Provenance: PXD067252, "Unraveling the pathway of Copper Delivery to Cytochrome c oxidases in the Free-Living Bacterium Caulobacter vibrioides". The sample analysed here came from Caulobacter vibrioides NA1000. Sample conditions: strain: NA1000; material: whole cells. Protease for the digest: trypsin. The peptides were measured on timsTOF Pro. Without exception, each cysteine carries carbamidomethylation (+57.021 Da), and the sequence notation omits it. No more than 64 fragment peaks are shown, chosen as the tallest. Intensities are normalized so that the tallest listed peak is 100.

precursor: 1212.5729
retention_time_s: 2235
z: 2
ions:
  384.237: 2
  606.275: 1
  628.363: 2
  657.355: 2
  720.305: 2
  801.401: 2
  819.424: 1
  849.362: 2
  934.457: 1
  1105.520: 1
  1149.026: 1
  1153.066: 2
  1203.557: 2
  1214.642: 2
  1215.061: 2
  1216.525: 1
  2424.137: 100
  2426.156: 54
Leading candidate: KIADLDYDTAVDALAENGDDTAK, tentative
Fragment ions: 2424.137 = p+ | 849.362 = y8+ | 606.275 = y6+ | 819.424 = b7+ | 934.457 = b8+